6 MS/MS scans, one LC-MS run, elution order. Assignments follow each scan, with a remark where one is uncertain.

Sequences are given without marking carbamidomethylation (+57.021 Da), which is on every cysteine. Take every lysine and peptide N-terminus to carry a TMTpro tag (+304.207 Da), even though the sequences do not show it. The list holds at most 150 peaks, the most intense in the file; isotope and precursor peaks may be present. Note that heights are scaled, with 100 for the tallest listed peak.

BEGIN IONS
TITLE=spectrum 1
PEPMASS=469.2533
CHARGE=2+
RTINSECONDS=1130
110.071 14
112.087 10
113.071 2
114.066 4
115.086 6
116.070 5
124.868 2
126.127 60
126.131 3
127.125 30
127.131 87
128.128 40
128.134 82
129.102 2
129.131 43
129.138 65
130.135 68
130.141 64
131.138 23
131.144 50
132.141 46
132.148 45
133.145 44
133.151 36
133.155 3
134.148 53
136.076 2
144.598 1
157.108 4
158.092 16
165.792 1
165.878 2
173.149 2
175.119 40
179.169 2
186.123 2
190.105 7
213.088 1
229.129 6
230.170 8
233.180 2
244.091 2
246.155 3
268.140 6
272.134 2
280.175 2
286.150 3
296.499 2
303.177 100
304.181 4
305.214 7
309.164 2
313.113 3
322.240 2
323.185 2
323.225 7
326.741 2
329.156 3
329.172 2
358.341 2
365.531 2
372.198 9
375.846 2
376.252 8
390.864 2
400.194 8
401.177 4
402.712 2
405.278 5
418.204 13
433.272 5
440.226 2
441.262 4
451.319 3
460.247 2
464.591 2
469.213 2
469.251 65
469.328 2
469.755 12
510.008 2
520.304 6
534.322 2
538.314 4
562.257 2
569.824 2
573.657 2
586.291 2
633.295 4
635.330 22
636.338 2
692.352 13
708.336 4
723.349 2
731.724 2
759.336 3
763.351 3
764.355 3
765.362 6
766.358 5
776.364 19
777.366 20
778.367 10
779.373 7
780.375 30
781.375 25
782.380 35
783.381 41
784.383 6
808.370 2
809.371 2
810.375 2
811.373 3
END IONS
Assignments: {"303.177": "y(3)", "127.131": "reporter", "128.134": "reporter", "130.135": "reporter", "129.138": "reporter", "469.251": "parent++", "130.141": "reporter", "126.127": "reporter", "134.148": "reporter", "131.144": "reporter", "132.141": "reporter", "132.148": "reporter", "133.145": "reporter", "129.131": "reporter", "128.128": "reporter", "175.119": "y(1)", "133.151": "reporter", "127.125": "reporter", "131.138": "reporter", "635.330": "b(4)", "158.092": "y(1)-NH3", "692.352": "b(5)", "418.204": "y(4)", "469.755": "parent++ isotope", "112.087": "imm. R-NH3", "376.252": "b(1)", "400.194": "y(4)-H2O", "305.214": "intact tag", "229.129": "y(2)-NH3", "520.304": "b(3)", "405.278": "a(2)", "433.272": "b(2)", "157.108": "y(1)-H2O", "401.177": "y(4)-NH3", "304.181": "y(3) isotope", "126.131": "reporter", "246.155": "y(2)", "133.155": "reporter", "286.150": "y(3)-NH3", "562.257": "y(6)", "460.247": "parent-H2O++", "636.338": "b(4) isotope", "244.091": "internal-DGA"}
Peptide: AGSDGAR
Probability correct: 85%
Runners-up: none of these, probability 15%
Calculated monoisotopic mass: 936.4949 Da | Share of listed intensity explained: 76% | Taxon: Homo sapiens

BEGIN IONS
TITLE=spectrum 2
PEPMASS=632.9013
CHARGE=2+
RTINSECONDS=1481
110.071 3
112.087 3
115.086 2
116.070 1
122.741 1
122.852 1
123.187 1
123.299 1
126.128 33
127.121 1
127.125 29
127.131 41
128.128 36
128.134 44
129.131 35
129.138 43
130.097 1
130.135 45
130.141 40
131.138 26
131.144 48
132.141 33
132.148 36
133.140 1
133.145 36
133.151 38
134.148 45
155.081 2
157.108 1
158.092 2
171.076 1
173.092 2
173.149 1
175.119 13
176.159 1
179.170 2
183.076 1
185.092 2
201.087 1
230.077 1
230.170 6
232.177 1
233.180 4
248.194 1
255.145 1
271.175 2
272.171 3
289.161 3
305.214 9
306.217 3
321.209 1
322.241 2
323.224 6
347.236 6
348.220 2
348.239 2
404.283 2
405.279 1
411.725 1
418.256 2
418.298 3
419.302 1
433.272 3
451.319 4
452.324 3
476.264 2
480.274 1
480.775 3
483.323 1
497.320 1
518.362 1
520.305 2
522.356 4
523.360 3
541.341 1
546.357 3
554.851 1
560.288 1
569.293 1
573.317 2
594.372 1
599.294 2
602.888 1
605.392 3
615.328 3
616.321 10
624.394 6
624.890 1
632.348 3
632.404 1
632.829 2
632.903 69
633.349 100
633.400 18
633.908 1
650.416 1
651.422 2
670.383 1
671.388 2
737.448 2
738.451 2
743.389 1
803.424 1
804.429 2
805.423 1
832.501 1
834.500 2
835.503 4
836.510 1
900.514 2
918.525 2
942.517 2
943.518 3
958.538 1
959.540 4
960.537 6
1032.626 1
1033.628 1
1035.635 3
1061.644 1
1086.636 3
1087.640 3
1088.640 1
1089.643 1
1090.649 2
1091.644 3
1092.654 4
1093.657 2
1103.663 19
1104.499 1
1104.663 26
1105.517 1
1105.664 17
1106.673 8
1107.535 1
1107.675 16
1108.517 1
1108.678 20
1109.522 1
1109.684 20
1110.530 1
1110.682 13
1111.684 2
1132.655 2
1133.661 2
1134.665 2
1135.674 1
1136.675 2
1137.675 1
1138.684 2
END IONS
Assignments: -
Peptide: unidentified

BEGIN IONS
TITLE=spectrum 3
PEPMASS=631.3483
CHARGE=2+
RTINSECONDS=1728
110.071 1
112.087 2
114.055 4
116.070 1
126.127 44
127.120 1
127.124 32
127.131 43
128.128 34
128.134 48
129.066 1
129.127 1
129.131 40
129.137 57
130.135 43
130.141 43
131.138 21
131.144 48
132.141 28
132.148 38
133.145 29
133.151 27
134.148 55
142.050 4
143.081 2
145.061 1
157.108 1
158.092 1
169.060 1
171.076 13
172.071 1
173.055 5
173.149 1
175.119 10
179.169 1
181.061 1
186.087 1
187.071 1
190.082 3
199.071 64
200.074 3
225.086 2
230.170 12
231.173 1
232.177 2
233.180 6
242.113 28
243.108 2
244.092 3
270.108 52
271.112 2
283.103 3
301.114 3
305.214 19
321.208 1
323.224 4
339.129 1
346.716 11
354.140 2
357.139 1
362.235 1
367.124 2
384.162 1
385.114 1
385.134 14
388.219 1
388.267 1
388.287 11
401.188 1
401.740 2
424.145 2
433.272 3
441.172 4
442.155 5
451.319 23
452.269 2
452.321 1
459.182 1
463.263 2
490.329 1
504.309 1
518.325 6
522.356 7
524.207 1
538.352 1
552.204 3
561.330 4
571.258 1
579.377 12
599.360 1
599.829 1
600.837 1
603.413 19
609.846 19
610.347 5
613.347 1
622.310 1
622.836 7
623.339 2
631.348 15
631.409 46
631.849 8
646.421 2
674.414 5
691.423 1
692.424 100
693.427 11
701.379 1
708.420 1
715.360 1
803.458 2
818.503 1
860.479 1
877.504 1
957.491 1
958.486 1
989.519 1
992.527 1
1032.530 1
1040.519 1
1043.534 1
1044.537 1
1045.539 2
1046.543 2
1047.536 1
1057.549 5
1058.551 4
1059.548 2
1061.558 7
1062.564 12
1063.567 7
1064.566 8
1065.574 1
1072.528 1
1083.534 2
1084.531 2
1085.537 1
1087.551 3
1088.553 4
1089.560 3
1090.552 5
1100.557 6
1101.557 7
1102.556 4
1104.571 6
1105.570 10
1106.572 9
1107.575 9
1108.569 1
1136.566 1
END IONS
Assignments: -
Peptide: unassigned

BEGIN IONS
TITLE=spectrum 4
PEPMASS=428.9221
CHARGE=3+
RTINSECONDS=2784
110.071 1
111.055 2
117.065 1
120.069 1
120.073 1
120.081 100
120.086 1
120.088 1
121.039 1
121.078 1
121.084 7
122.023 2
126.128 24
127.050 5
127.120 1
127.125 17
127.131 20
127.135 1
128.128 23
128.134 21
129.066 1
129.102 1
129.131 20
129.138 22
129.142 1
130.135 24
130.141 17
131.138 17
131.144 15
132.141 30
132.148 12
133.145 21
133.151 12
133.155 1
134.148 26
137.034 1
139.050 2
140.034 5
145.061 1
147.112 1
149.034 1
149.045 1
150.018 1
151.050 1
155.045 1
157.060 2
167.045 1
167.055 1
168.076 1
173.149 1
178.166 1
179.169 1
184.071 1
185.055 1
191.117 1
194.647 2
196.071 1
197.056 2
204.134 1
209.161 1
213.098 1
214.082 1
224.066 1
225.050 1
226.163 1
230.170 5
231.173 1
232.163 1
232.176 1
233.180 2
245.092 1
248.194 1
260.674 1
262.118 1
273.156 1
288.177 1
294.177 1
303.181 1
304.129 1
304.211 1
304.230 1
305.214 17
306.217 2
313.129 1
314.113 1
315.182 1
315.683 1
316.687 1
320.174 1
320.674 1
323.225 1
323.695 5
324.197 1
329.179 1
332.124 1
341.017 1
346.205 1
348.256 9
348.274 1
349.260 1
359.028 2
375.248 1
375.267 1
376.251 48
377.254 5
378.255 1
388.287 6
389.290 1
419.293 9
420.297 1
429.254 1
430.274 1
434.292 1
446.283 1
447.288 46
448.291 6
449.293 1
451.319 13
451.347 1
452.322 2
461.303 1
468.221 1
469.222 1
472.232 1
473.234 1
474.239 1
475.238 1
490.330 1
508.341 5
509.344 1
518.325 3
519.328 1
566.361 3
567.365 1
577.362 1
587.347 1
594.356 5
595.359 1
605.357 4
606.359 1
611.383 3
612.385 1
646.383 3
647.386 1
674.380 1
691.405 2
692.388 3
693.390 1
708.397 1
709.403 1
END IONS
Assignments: -
Peptide: unidentified

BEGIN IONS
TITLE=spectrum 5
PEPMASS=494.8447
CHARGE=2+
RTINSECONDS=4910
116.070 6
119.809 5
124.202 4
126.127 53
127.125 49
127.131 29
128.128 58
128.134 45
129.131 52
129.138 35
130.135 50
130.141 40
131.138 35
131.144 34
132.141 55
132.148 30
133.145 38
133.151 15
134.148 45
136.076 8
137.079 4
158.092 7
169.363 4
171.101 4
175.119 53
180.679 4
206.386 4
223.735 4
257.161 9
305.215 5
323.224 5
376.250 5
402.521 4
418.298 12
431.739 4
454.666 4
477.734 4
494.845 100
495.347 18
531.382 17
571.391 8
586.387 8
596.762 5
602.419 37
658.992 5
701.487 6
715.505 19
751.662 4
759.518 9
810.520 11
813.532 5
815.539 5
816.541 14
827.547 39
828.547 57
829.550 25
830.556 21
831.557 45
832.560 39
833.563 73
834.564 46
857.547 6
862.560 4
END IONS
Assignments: -
Peptide: not identified

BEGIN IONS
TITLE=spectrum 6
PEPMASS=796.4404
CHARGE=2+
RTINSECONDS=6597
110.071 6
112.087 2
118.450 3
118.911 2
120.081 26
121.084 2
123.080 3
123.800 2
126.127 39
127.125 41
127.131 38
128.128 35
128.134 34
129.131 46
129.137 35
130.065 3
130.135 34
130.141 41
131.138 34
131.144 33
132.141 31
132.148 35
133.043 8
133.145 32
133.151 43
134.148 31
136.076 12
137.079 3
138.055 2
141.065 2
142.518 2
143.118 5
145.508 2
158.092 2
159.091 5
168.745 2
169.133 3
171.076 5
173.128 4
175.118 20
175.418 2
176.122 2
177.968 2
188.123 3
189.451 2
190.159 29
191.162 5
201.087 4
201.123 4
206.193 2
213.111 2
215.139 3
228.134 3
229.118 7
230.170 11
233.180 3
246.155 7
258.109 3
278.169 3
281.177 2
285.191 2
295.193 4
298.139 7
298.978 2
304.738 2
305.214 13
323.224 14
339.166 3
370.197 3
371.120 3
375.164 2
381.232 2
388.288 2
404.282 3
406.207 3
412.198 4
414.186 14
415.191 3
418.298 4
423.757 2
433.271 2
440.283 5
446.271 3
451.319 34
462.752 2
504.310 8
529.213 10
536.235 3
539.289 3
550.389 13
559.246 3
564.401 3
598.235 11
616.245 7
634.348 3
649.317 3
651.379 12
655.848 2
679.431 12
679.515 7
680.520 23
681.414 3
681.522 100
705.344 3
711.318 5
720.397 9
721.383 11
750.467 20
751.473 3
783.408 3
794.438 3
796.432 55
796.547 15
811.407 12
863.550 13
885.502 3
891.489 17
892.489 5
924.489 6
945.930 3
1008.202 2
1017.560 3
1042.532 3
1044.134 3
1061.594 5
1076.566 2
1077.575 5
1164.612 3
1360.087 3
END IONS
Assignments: -
Peptide: no confident match

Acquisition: This one is from Homo sapiens. Digestion protease: trypsin. Spectra from Orbitrap Exploris 480, fragmentation method HCD.